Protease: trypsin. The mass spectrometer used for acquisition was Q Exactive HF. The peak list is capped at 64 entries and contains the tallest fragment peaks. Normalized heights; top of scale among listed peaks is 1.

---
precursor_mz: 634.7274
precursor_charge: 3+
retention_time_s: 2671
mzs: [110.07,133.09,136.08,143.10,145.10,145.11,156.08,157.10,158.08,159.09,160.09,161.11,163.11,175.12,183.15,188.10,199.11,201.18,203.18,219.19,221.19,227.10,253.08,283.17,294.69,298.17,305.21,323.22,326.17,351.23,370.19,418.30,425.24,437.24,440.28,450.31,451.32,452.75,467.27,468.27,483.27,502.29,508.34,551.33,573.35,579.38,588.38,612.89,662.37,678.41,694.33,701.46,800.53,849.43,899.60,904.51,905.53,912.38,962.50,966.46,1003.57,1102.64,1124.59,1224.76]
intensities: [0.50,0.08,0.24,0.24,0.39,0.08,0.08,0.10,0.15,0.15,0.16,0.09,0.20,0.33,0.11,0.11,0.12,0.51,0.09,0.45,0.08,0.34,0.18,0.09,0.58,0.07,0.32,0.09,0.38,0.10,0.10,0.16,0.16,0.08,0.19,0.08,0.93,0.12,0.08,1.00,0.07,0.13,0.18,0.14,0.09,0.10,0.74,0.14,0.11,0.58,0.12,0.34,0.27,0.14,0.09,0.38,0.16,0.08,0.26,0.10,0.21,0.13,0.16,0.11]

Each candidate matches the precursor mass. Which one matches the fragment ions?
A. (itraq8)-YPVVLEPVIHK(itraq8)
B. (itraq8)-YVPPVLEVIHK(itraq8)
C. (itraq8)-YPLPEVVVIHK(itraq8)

Answer: C
Ion types: b and y; matched: 8 for A, 8 for B and 14 for C.

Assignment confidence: 0.99
Fragment ions: 110.07 is immonium H; 136.08 is immonium Y; 199.11 is int. PE-CO; 227.10 is int. PE; 294.69 is y2++; 305.21 is cleaved tag; 326.17 is int. PEV; 351.23 is y3++; 425.24 is int. PEVV; 437.24 is int. PLPE; 440.28 is a1; 451.32 is y1; 468.27 is b1; 588.38 is y2; 612.89 is y8++; 678.41 is b3; 701.46 is y3; 800.53 is y4; 899.60 is y5; 904.51 is b5; 1003.57 is b6; 1102.64 is b7; 1224.76 is y8